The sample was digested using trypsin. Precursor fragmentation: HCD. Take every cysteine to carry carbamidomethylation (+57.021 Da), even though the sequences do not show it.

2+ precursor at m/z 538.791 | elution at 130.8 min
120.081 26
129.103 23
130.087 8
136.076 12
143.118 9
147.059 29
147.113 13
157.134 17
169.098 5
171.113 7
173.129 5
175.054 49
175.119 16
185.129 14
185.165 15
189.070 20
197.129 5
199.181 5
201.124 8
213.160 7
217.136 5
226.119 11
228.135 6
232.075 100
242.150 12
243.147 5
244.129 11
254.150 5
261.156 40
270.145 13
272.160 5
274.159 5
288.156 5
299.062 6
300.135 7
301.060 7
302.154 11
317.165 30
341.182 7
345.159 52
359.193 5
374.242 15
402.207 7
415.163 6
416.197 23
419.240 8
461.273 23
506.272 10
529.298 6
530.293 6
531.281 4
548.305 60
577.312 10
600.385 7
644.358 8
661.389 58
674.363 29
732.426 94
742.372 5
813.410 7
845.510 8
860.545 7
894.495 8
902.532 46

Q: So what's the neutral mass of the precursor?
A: Subtract 1.00728 from the m/z and multiply the result by 2: 1075.567 Da.

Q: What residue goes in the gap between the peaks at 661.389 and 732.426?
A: With a residue mass of 71.037, alanine (A) matches the gap of 71.037.

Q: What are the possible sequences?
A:
1) (carb)-MGLALSSLNK, 99%

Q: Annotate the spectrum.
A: 147.11 y1, 261.16 y2, 374.24 y3, 461.27 y4, 548.31 y5, 661.39 y6, 732.43 y7, 845.51 y8, 902.53 y9, 175.05 b1, 232.08 b2, 345.16 b3, 416.20 b4, 129.10 y1-H2O, 130.09 y1-NH3, 243.15 y2-H2O, 244.13 y2-NH3, 530.29 y5-H2O, 531.28 y5-NH3, 644.36 y6-NH3, 147.06 a1, 317.17 a3, 143.12 GL-CO internal, 157.13 LA-CO internal, 171.11 GL internal, 173.13 LS-CO internal, 185.13 LA internal, 201.12 LS internal, 228.14 LN internal, 242.15 GLA internal, 254.15 ALS-H2O internal, 270.15 LSS-H2O internal, 272.16 ALS internal, 288.16 LSS internal, 359.19 ALSS internal